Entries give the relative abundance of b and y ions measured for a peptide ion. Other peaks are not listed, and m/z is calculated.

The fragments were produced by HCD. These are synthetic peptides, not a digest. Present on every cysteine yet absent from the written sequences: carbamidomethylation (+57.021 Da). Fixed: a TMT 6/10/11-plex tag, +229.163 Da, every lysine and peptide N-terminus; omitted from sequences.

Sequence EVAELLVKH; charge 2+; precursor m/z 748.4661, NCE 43
658.361|100 [b4]
771.445|86 [b5]
359.213|61 [b1]
884.529|61 [b6]
156.077|44 [y1]
513.335|36 [y2]
529.318|36 [b3]
458.281|32 [b2]
983.597|20 [b7]
612.403|13 [y3]
725.487|11 [y4]
838.571|9 [y5]
670.931|6 [b8^2+]
1038.651|6 [y7]
967.614|4 [y6]

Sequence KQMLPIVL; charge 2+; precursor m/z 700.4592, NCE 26
634.912|100 [b7^2+]
585.378|81 [b6^2+]
480.309|40 [b4^2+]
959.611|15 [b4]
441.307|12 [y4]
528.836|9 [b5^2+]
231.170|5 [y2]
587.428|3 [b1]
846.527|3 [b3]
1169.748|2 [b6]

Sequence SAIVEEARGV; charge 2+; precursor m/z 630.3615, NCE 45
501.323|100 [b3]
388.239|86 [b2]
402.246|66 [y4]
600.392|57 [b4]
729.434|52 [b5]
317.202|48 [b1]
531.289|23 [y5]
858.477|22 [b6]
660.331|13 [y6]
759.400|12 [y7]
175.108|10 [y2]
331.209|10 [y3]
872.484|7 [y8]
943.521|7 [y9]
118.086|6 [y1]
543.311|5 [b8^2+]
929.514|5 [b7]

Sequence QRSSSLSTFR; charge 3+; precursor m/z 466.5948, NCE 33
175.119|100 [y1]
510.267|100 [y4]
538.799|91 [b8^2+]
120.081|55 [imm(F)]
612.333|55 [b9^2+]
488.275|45 [b7^2+]
257.669|36 [b2^2+]
623.351|36 [y5]
423.235|27 [y3]
322.187|18 [y2]
388.217|18 [b5^2+]
444.759|18 [b6^2+]
710.383|18 [y6]
358.229|9 [b1]
797.415|9 [y7]
884.447|9 [y8]

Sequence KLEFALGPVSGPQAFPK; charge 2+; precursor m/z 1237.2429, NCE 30
473.328|100 [y2]
1160.744|34 [b6]
620.397|26 [y3]
1313.741|26 [y11]
376.276|23 [y1]
927.548|23 [b14^2+]
1001.082|23 [b15^2+]
1217.766|20 [b7]
1413.887|17 [b9]
892.030|14 [b13^2+]
1060.599|14 [y8]
1256.720|14 [y10]
587.428|11 [b1]
691.434|11 [y4]
829.555|11 [b3]
976.623|11 [b4]
916.545|9 [y6]
973.567|9 [y7]
1426.826|9 [y12]
700.512|6 [b2]
707.447|6 [b9^2+]
1159.667|6 [y9]
1497.863|6 [y13]
1557.940|6 [b11]
1783.052|6 [b13]
1854.089|6 [b14]

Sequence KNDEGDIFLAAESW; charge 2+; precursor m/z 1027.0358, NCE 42
615.840|100 [b7^2+]
689.374|62 [b8^2+]
1117.589|50 [b6]
205.097|44 [y1]
292.129|31 [y2]
816.498|19 [b3]
587.428|12 [b1]
745.916|12 [b9^2+]
1230.673|12 [b7]

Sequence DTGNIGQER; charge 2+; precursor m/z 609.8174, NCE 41
874.438|100 [y8]
617.309|99 [b4]
175.119|78 [y1]
345.197|41 [b1]
787.415|33 [b6]
730.393|25 [b5]
915.473|22 [b7]
503.266|18 [b3]
489.242|17 [y4]
773.390|14 [y7]
602.326|8 [y5]
446.245|6 [b2]
304.162|5 [y2]

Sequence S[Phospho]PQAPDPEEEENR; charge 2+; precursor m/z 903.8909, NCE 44
902.385|100 [y7]
289.162|31 [y2]
175.119|28 [y1]
397.169|22 [b1]
418.204|15 [y3]
547.247|15 [y4]
676.290|15 [y5]
622.280|5 [b3]
1114.465|4 [y9]
693.317|2 [b4]
805.332|2 [y6]
905.397|2 [b6]
1185.502|2 [y10]
1410.613|2 [y12]

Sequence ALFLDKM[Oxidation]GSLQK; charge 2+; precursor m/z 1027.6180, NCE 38
789.471|100 [b5]
301.207|93 [b1]
414.291|88 [b2]
561.360|80 [b3]
376.276|79 [y1]
761.472|57 [y5]
504.334|39 [y2]
674.444|29 [b4]
617.418|23 [y3]
633.386|22 [y7^2+]
1146.729|20 [b6]
704.450|18 [y4]
719.412|5 [b9^2+]
573.868|4 [b6^2+]

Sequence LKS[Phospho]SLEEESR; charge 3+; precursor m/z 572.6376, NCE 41
262.151|100 [y2]
175.119|67 [y1]
343.254|22 [b1]
520.236|20 [y4]
391.194|18 [y3]
350.760|13 [b2^2+]
649.279|8 [y5]
849.395|8 [y7]
762.363|6 [y6]
534.317|4 [b5^2+]
1325.712|4 [b7]

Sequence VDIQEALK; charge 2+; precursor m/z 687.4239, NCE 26
444.266|100 [b2]
930.582|66 [y6]
1045.609|50 [y7]
376.276|44 [y1]
329.239|40 [b1]
560.397|40 [y3]
814.451|37 [b5]
817.498|36 [y5]
557.350|30 [b3]
885.488|29 [b6]
689.440|27 [y4]
998.572|27 [b7]
685.408|26 [b4]
489.360|21 [y2]

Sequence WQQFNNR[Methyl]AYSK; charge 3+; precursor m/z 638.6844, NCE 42
463.308|100 [y2]
697.408|91 [y4]
626.371|78 [y3]
416.250|74 [b1]
544.308|66 [b2]
376.276|65 [y1]
672.367|65 [b3]
933.478|31 [b5]
749.902|23 [y10^2+]
819.435|21 [b4]
1047.521|18 [b6]
685.873|13 [y9^2+]
491.288|8 [y6^2+]
434.266|7 [y5^2+]
548.309|6 [y7^2+]
609.323|5 [b7^2+]
621.843|5 [y8^2+]
1370.738|5 [y9]

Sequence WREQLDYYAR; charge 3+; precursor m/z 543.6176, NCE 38
529.285|100 [b6^2+]
572.283|49 [y4]
175.119|40 [y1]
610.817|30 [b7^2+]
687.310|26 [y5]
692.348|16 [b8^2+]
409.219|13 [y3]
800.394|11 [y6]
727.867|10 [b9^2+]
701.393|8 [b3]
246.156|7 [y2]
416.250|7 [b1]
286.679|6 [b2^2+]
415.230|6 [b4^2+]
351.200|5 [b3^2+]
928.452|4 [y7]
1220.626|3 [b7]
471.772|2 [b5^2+]
607.302|2 [y9^2+]
286.645|1 [y4^2+]